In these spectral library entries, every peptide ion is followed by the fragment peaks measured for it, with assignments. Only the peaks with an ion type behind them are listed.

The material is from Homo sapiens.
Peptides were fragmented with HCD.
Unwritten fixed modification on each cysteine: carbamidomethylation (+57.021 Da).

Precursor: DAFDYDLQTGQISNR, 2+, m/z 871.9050
120.081	94	immonium F
136.076	24	immonium Y
159.077	42	a2
175.119	38	y1
187.072	43	b2
201.124	12	int. IS
202.083	5	int. SN
229.119	6	int. DL
235.108	8	int. FD-CO
242.150	11	int. LQ
251.103	15	int. DY-CO
263.103	44	int. FD
279.098	20	int. DY
287.135	7	int. QTG
289.163	14	y2
299.172	6	int. GQI
316.130	8	b3-H2O
334.141	32	b3
359.170	12	y3-NH3
376.195	57	y3
394.125	22	int. DYD
426.167	9	int. FDY
431.155	5	b4-H2O
449.168	31	b4
472.252	6	y4-NH3
489.279	28	y4
541.194	20	int. FDYD
612.232	7	b5
617.339	14	y5
657.333	6	y6-NH3
674.359	73	y6
727.260	10	b6
757.398	6	y7-H2O
758.381	7	y7-NH3
775.407	100	y7
885.456	15	y8-H2O
886.440	24	y8-NH3
903.465	95	y8
998.544	8	y9-H2O
999.527	6	y9-NH3
1016.549	68	y9
1113.573	6	y10-H2O
1114.554	7	y10-NH3
1131.577	85	y10
1276.634	6	y11-H2O
1294.644	42	y11
1409.669	50	y12
Confidence in the match: confident

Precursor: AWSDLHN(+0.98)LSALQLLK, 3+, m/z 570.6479
129.102	92	y1-H2O
130.086	26	y1-NH3
147.113	45	y1
159.091	90	immonium W
187.144	8	y3++
230.129	87	a2
258.124	48	b2
260.196	31	y2
366.177	13	int. DLH
373.280	16	y3
453.207	17	int. SDLH
501.338	12	y4
614.427	11	y5
625.879	26	y11++
683.387	9	y12++
685.464	17	y6
717.898	8	y13-H2O++
718.401	9	y13-NH3++
726.906	100	y13++
772.490	41	y7
819.947	12	y14++
885.579	28	y8
1000.603	64	y9
1137.660	17	y10
Confidence in the match: confident

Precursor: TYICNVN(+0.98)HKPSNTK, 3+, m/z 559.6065
129.102	6	y1-H2O
130.086	2	y1-NH3
133.043	3	immonium C(cam)
136.075	17	immonium Y
147.112	4	y1
230.149	1	y2-H2O
237.123	100	a2
246.126	2	int. IC-CO
247.107	1	b2-H2O
248.160	4	y2
253.093	1	int. N(+0.98)H
265.117	22	b2
266.160	3	int. HK
274.121	6	int. IC
275.080	5	int. CN
299.134	1	int. PSN
362.202	1	y3
374.146	2	int. CNV
381.187	1	int. N(+0.98)HK
388.164	4	int. ICN
400.181	1	int. PSNT
406.223	6	y7++
449.232	2	y4
463.737	1	y8++
487.233	1	int. ICNV
489.174	3	int. CNVN(+0.98)
513.272	1	y9++
528.277	3	y5-H2O
529.263	2	y5-NH3
546.287	26	y5
561.286	1	y10-H2O++
561.781	2	y10-NH3++
570.293	6	y10++
641.302	5	y11-H2O++
641.799	9	y11-NH3++
650.307	28	y11++
674.381	7	y6
697.843	6	y12-H2O++
698.343	7	y12-NH3++
706.849	32	y12++
788.384	3	y13++
811.440	10	y7
908.455	1	y8-H2O
926.468	7	y8
1025.536	3	y9
1122.554	1	y10-NH3
1139.572	4	y10
Confidence in the match: confident

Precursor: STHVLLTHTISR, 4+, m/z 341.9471
110.072	100	immonium H
175.119	14	y1
245.125	5	y2-NH3
262.151	18	y2
298.169	40	y5-H2O++
307.174	39	y5++
308.134	7	b3-H2O
326.145	27	b3
338.182	13	int. THV
348.693	24	y6-H2O++
357.698	35	y6++
375.235	20	y3
392.899	14	y10+++
405.235	15	y7-H2O++
414.241	33	y7++
425.214	16	b4
426.583	28	y11+++
458.271	4	y4-H2O
461.778	6	y8-H2O++
476.283	60	y4
511.310	17	y9-H2O++
520.317	11	y9++
538.298	7	b5
595.331	6	y5-H2O
613.342	22	y5
696.379	4	y6-H2O
714.388	12	y6
827.467	5	y7
Confidence in the match: confident

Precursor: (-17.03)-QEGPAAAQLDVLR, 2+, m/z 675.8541
127.087	2	int. GP-CO
141.102	3	int. PA-CO
155.082	4	int. GP
169.097	3	int. PA
175.119	12	y1
226.119	6	int. GPA
240.134	2	int. PAA
241.082	2	b2
242.151	1	int. QL
271.176	2	y2-NH3
288.203	8	y2
297.157	3	int. GPAA
367.162	18	a4
377.145	3	b4-H2O
387.273	16	y3
395.157	35	b4
438.199	36	a5
448.182	7	b5-H2O
466.195	61	b5
502.300	16	y4
509.237	2	a6
519.222	2	b6-H2O
527.307	6	y10++
537.232	24	b6
555.820	2	y11++
608.271	5	b7
615.383	22	y5
725.437	4	y6-H2O
743.443	38	y6
797.453	3	y7-NH3
814.480	100	y7
849.410	2	b9
868.499	2	y8-NH3
885.517	59	y8
956.555	10	y9
1053.614	1	y10
Confidence in the match: confident

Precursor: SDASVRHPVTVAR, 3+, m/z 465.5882
110.071	25	immonium H
112.087	8	immonium R-NH3
131.081	12	int. AS-CO
158.093	4	y1-NH3
159.076	4	int. AS
169.133	44	int. PV-CO
175.072	26	a2
175.119	36	y1
187.106	2	int. SV
197.128	17	int. PV
201.124	2	int. VT
203.066	34	b2
229.129	10	y2-NH3
246.153	3	y2
274.103	4	b3
312.694	3	y6-H2O++
321.699	27	y6++
343.208	4	int. SVR
345.223	8	y3
377.184	9	b7++
398.235	9	y11+++
414.247	9	int. ASVR
425.708	2	b8++
446.271	100	y4
459.579	3	parent-H2O+++
468.281	4	y8++
517.814	10	y9++
545.341	36	y5
552.817	9	y10-NH3++
561.331	59	y10++
588.336	7	y11-NH3++
596.848	93	y11++
616.304	35	b6
642.392	43	y6
654.363	36	y12++
725.367	15	a7
753.362	46	b7
779.456	13	y7
Confidence in the match: confident